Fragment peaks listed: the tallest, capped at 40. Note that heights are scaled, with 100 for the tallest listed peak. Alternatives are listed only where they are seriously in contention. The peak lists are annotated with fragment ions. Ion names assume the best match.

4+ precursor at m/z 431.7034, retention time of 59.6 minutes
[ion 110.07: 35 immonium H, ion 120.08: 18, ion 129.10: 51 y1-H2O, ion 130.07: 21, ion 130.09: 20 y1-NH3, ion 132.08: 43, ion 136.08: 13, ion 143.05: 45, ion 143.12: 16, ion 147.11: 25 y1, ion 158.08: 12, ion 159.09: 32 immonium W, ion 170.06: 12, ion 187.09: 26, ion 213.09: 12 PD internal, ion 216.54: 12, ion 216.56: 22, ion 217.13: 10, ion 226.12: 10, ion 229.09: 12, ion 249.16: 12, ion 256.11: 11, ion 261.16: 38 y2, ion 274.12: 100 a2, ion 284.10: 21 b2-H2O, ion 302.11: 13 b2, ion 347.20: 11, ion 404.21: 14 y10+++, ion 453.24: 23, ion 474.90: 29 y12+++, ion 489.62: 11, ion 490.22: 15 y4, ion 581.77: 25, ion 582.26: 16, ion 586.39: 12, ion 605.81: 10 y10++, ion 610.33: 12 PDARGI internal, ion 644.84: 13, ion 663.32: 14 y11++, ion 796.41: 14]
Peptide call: DWPDARGIWHNDNK - 90%
Modifications: none
Calculated monoisotopic mass: 1722.7863 Da
Matched intensity: 51%
Bonds covered: 6 of 13
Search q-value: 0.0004

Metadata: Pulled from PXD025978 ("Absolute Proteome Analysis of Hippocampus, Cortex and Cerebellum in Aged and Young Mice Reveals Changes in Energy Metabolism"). Sample organism: Mus musculus. Sample conditions: strain: C57BL/10J; extract: SDS lysate, MED FASP LysC and trypsin digest. The peptides come from proteins digested with trypsin. For these measurements the instrument was Q Exactive HF and fragmentation was done by HCD.